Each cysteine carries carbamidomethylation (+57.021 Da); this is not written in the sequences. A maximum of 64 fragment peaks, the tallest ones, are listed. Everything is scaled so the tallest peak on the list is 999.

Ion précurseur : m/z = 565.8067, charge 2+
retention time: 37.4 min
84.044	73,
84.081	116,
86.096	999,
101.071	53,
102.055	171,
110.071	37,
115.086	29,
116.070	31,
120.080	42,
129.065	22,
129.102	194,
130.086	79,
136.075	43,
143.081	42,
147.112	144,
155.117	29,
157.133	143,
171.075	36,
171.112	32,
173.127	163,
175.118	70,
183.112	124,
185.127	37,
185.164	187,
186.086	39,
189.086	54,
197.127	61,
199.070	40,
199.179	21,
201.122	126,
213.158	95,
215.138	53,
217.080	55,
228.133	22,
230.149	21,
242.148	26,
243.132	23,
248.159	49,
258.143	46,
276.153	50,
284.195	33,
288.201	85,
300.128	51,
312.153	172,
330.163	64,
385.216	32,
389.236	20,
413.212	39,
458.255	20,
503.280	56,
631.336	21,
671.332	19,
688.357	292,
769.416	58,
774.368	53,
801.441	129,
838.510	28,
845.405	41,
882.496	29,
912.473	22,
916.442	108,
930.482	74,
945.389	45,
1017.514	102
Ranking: {"LSEIGQNIEK": "99%"}
Calculated mass: 1129.5979 Da
Precursor mass error: +0.8 ppm
Bond coverage: 9 of 9
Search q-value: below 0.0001
Precursor neutral mass: 1129.599 Da
Order not fixed by the main ion series: none
Ion assignments:
m/z 84.04: imm E-H2O
m/z 84.08: imm K-NH3
m/z 86.10: imm L/I
m/z 101.07: imm Q
m/z 102.06: imm E
m/z 129.10: y1-H2O
m/z 130.09: y1-NH3
m/z 147.11: y1
m/z 171.11: internal-IG
m/z 173.13: a2
m/z 183.11: b2-H2O
m/z 186.09: internal-GQ
m/z 189.09: internal-SE-CO
m/z 199.07: internal-SE-H2O
m/z 201.12: b2
m/z 215.14: internal-EI-CO
m/z 217.08: internal-SE
m/z 228.13: internal-NI
m/z 243.13: internal-EI
m/z 258.14: y2-H2O
m/z 276.15: y2
m/z 300.13: internal-GQN
m/z 312.15: b3-H2O
m/z 330.16: b3
m/z 389.24: y3
m/z 413.21: internal-IGQN
m/z 503.28: y4
m/z 631.34: y5
m/z 671.33: y6-NH3
m/z 688.36: y6
m/z 801.44: y7
m/z 912.47: y8-H2O
m/z 930.48: y8
m/z 1017.51: y9

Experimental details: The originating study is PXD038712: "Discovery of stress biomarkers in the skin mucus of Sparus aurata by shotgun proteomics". Sample organism: Sparus aurata. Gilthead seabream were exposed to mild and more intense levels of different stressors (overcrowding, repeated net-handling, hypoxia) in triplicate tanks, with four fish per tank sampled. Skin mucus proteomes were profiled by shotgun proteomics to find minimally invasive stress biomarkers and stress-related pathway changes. Cleaved with trypsin. MS/MS acquired on Q Exactive.